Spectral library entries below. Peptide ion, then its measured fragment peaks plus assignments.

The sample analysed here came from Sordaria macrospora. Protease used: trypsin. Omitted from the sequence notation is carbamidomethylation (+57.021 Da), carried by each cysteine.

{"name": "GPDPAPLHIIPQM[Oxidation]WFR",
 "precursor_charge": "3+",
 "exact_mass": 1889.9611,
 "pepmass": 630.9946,
 "mz_array": [136.074, 141.102, 147.076, 155.081, 157.061, 169.097, 175.119, 183.149, 185.092, 198.124, 199.181, 201.125, 211.144, 213.087, 226.117, 233.165, 243.135, 251.149, 252.097, 270.109, 301.787, 315.193, 320.208, 348.203, 379.234, 390.208, 440.708, 441.212, 449.744, 461.285, 488.296, 489.285, 516.294, 574.371, 591.305, 622.319, 622.824, 629.378, 655.297, 695.894, 719.353, 727.397, 727.900, 742.454, 763.408, 767.403, 779.422, 779.933, 802.440, 811.938, 816.413, 846.398, 869.447, 880.416, 910.412, 929.494, 946.464, 977.474, 993.487, 1001.546, 1042.575, 1106.573, 1179.625, 1244.638],
 "intensity_array": [158, 54, 29, 380, 36, 91, 92, 78, 39, 116, 25, 26, 34, 287, 33, 46, 32, 32, 54, 547, 54, 26, 26, 104, 46, 36, 52, 66, 26, 118, 39, 32, 182, 102, 39, 36, 94, 255, 30, 143, 36, 78, 166, 177, 42, 31, 35, 185, 37, 347, 692, 34, 48, 1000, 38, 270, 33, 66, 228, 49, 233, 246, 158, 97],
 "ann": ["", "", "", "b2", "", "", "y1", "", "", "", "", "", "", "", "", "", "", "", "b3-H2O", "b3", "", "", "", "PLH internal", "PAPL internal", "", "y6++", "", "b9++", "PLHI internal", "", "", "PAPLH internal", "PLHII internal", "y4-CH4SO", "y9++", "", "PAPLHI internal", "y4", "", "", "y11++", "", "", "", "", "", "", "", "", "y6-CH4SO", "", "", "y6", "", "y7-CH4SO", "", "", "y7", "", "", "y8", "", ""]}
How sure: confident, 99%

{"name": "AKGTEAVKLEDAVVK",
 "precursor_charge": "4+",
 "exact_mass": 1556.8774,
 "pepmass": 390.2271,
 "mz_array": [120.081, 129.102, 130.050, 130.086, 141.066, 143.118, 147.113, 155.118, 159.077, 171.112, 171.149, 199.144, 215.139, 221.127, 228.171, 230.132, 235.125, 240.134, 243.133, 246.182, 259.177, 270.109, 286.140, 297.155, 315.165, 340.198, 345.249, 358.161, 358.208, 361.183, 375.236, 398.201, 399.271, 412.289, 416.214, 416.287, 429.196, 444.211, 462.232, 468.249, 469.241, 486.255, 487.253, 528.269, 531.314, 536.324, 540.279, 557.295, 571.811, 585.320, 608.303, 639.347, 642.345, 656.355, 660.356, 674.388, 681.400, 717.307, 755.435, 773.441, 785.438, 901.533, 943.469, 1000.604],
 "intensity_array": [31, 1000, 70, 233, 24, 101, 404, 23, 60, 45, 66, 22, 17, 24, 79, 56, 19, 26, 30, 371, 18, 28, 25, 42, 77, 48, 188, 28, 47, 29, 18, 16, 110, 18, 29, 110, 16, 30, 77, 16, 33, 57, 88, 35, 68, 32, 39, 63, 46, 44, 27, 32, 36, 103, 87, 19, 22, 40, 61, 296, 17, 223, 50, 56],
 "ann": ["b3-H2O++", "y1-H2O", "", "y1-NH3", "GT-H2O internal", "AV-CO internal", "y1", "", "GT internal", "AV internal", "VV-CO internal", "VV internal", "LE-CO internal", "", "y2-H2O", "", "b5-H2O++", "b3-NH3", "LE internal", "y2", "", "", "DAV internal", "", "", "b4-H2O", "y3", "LED internal", "b4", "", "", "", "", "AVKL internal", "KGTE internal", "y4", "LEDA internal", "", "", "", "b5-H2O", "KLED internal", "b5", "", "y5", "y10++", "b6-H2O", "", "b11++", "", "", "b7-H2O", "y6-H2O", "", "y6", "", "", "", "y7-H2O", "y7", "", "y8", "", "y9"]}
How sure: confident, 99%

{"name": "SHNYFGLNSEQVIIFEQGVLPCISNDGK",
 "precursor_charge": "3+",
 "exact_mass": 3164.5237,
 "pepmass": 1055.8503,
 "mz_array": [225.098, 233.165, 240.097, 249.124, 258.091, 261.161, 277.118, 285.155, 301.788, 339.140, 371.175, 405.177, 433.203, 462.197, 502.213, 520.236, 575.272, 631.272, 633.318, 639.780, 649.273, 675.328, 687.276, 689.316, 706.301, 736.842, 745.856, 793.356, 819.367, 872.391, 873.380, 875.407, 890.404, 933.413, 1003.486, 1021.452, 1102.546, 1103.562, 1131.508, 1132.490, 1149.496, 1159.580, 1160.573, 1270.600, 1277.569, 1278.555, 1287.624, 1288.618, 1359.601, 1376.603, 1377.625, 1416.664, 1417.665, 1472.694, 1489.706, 1563.743, 1564.746, 1565.728, 1602.767, 1603.797, 1604.774, 1677.819, 1750.832, 2064.964],
 "intensity_array": [39, 13, 28, 20, 31, 31, 53, 36, 18, 14, 34, 32, 48, 13, 29, 182, 13, 19, 55, 29, 55, 21, 78, 46, 21, 18, 30, 43, 57, 41, 67, 13, 1000, 53, 308, 14, 37, 43, 13, 13, 28, 109, 178, 72, 61, 59, 13, 27, 78, 170, 89, 18, 38, 23, 221, 19, 44, 31, 52, 83, 53, 26, 35, 42],
 "ann": ["b2", "IF-CO internal", "", "FE-CO internal", "PC internal", "IF internal", "FE internal", "GLN internal", "", "b3", "LPC internal", "FEQ internal", "y4", "FEQG internal", "b4", "y5", "", "b5-H2O", "y6", "", "b5", "", "PCISND internal", "", "b6", "b13-NH3++", "", "y7", "b7", "y8-H2O", "y8-NH3", "", "y8", "b8", "y9", "", "y10", "", "", "b10-NH3", "b10", "y11", "", "y12-NH3", "b11", "", "y12", "", "b12-NH3", "b12", "", "y13", "", "b13-NH3", "b13", "y14", "", "", "b14", "", "", "", "", ""]}
How sure: confident, 99%

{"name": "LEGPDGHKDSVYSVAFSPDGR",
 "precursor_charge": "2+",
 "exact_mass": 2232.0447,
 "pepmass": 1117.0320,
 "mz_array": [175.119, 195.088, 196.370, 232.140, 266.161, 270.108, 427.193, 444.220, 464.190, 512.235, 531.253, 592.285, 678.320, 688.306, 706.315, 749.357, 764.883, 833.408, 834.410, 848.430, 861.418, 861.916, 893.414, 931.419, 932.437, 935.458, 949.438, 967.960, 987.463, 995.971, 996.467, 1036.470, 1051.992, 1060.980, 1098.521, 1099.981, 1102.533, 1108.531, 1109.004, 1135.532, 1197.594, 1242.572, 1284.622, 1298.593, 1385.641, 1399.656, 1400.647, 1467.681, 1484.700, 1510.739, 1527.751, 1528.741, 1555.728, 1556.756, 1665.811, 1702.838, 1703.803, 1721.828, 1760.826, 1772.844, 1789.839, 1790.825, 1983.930, 2001.916],
 "intensity_array": [52, 39, 38, 913, 44, 66, 50, 319, 91, 86, 438, 87, 416, 78, 402, 518, 39, 78, 316, 111, 115, 312, 41, 53, 50, 362, 226, 148, 139, 144, 1000, 78, 59, 83, 470, 60, 41, 648, 149, 163, 108, 43, 426, 134, 47, 336, 646, 80, 123, 36, 232, 558, 54, 120, 108, 55, 264, 156, 64, 88, 37, 176, 49, 414],
 "ann": ["y1", "GH internal", "", "y2", "HK internal", "GPD internal", "y4-NH3", "y4", "", "b5", "y5", "", "y6", "b7-H2O", "b7", "y7", "", "", "b8", "y8", "y16++", "", "", "b9-H2O", "", "y9", "b9", "", "", "y19++", "", "b10", "", "", "y10", "", "", "", "", "b11", "y11", "", "y12", "b12", "b13", "y13", "", "b14-NH3", "b14", "", "y14", "", "b15", "", "", "", "y16-H2O", "y16", "", "", "b17", "", "", "b19"]}
How sure: confident, 99%